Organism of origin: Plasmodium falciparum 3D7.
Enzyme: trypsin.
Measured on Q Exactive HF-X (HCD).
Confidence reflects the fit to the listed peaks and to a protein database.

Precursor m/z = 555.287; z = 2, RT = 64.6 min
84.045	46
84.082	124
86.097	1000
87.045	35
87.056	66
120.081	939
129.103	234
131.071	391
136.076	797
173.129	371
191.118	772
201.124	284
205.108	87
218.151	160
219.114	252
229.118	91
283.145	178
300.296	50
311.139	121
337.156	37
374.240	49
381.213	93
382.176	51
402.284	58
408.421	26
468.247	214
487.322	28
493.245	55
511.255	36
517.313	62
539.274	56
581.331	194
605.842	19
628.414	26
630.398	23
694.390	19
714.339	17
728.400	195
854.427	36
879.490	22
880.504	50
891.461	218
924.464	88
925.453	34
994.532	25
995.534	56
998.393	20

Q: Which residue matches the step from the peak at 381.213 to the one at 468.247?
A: The spacing of 87.034 matches serine (S), whose residue mass is 87.032.

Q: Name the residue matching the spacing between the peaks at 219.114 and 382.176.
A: The distance between the peaks is 163.062, which fits the residue mass of tyrosine (Y), 163.063.

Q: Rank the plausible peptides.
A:
#1 AFYFISYAK, 99%

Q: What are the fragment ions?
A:
84.082 → Imm-K-NH3
86.097 → Imm-L/I
120.081 → Imm-F
129.103 → y1-H2O
136.076 → Imm-Y
191.118 → a2
201.124 → y2-NH3
218.151 → y2
219.114 → b2
283.145 → internal FY-CO
311.139 → internal FY
381.213 → y3
382.176 → b3
468.247 → y4
511.255 → y8-NH3++
581.331 → y5
728.400 → y6
891.461 → y7

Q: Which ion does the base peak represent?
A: m/z: 86.097 | Ion: Imm-L/I | Description: the immonium ion of leucine or isoleucine

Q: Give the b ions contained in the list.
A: b2 and b3.